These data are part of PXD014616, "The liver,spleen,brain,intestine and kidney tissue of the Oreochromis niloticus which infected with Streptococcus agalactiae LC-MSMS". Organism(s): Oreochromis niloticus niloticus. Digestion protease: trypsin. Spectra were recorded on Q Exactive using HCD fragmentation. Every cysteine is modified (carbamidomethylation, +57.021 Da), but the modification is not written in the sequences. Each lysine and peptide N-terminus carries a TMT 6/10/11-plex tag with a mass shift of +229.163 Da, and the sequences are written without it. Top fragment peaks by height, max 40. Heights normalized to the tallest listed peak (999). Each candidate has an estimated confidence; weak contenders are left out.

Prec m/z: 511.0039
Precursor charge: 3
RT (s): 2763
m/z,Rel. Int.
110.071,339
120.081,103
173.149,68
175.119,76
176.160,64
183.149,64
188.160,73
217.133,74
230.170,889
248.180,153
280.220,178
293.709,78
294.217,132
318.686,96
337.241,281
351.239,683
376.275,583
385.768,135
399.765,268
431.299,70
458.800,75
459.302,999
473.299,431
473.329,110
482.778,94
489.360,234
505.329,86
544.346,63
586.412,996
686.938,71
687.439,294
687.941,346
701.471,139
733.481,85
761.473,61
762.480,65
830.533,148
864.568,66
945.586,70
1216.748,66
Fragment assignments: 120.081: imm(F), 230.170: intact tag, 293.709: y(3)++, 294.217: b(1)++, 351.239: b(2)++, 376.275: y(1), 399.765: b(3)++, 473.299: b(4)++, 489.360: y(2), 505.329: p-NH3+++, 586.412: y(3), 701.471: b(2), 733.481: y(4), 830.533: y(5), 945.586: b(4)
Ranked matches:
  KNPFPLK - 99%
PTMs: only the fixed ones
Calculated mass: 1529.9902 Da
Precursor error: -0.2 ppm
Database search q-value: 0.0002
Source protein: Rho GDP-dissociation inhibitor 1 (ARHGDIA, A0A669ESU4)
Residues: 100-106
Organism: Oreochromis niloticus
Neutral mass: 1529.990 Da